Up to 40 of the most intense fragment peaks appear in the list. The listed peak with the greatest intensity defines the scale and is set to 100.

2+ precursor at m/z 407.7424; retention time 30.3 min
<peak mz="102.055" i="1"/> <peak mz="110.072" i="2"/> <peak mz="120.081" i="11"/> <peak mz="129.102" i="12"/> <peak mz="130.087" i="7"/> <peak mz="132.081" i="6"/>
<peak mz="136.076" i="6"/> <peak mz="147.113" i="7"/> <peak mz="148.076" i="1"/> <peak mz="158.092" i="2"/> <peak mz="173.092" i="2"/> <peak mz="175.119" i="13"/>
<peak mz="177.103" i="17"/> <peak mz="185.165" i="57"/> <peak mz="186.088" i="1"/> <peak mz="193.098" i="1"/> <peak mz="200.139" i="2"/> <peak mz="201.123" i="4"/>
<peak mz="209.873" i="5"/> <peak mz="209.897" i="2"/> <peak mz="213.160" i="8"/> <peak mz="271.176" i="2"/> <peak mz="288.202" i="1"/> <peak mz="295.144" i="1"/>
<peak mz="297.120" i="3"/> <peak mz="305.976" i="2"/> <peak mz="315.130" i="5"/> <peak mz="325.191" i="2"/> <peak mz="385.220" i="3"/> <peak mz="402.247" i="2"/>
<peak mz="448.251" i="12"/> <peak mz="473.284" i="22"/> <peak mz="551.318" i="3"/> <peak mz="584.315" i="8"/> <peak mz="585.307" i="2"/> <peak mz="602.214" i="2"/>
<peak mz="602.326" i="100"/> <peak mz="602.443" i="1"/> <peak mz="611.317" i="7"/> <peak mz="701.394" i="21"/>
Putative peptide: LVEANLR
Posterior probability: 0.99
PTMs: none
Theoretical neutral mass: 813.4709 Da
Precursor mass error: -0.7 ppm
Bonds covered: 6 of 6
Source protein: RNA polymerase sigma factor SigA (sigA1, Q18BX5)
Location: 157-163
Species: Clostridioides difficile
Measured neutral mass: 813.470 Da
Order not shown by the fragments: none
What each peak is:
mz,ion
175.119,y1+
288.202,y2+
402.247,y3+
473.284,y4+
602.326,y5+
701.394,y6+
213.160,b2+
158.092,y1-NH3+
271.176,y2-NH3+
385.220,y3-NH3+
584.315,y5-H2O+
185.165,a2+
186.088,int(AN)
297.120,int(EAN-H2O)
315.130,int(EAN)
102.055,imm(E)

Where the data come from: Sample species: Clostridioides difficile 630. Sample conditions: strain: 630; material: spores; extract: total spore proteins, urea 8 M. For digestion, trypsin was used. Precursors were fragmented using HCD; instrument: Q Exactive HF.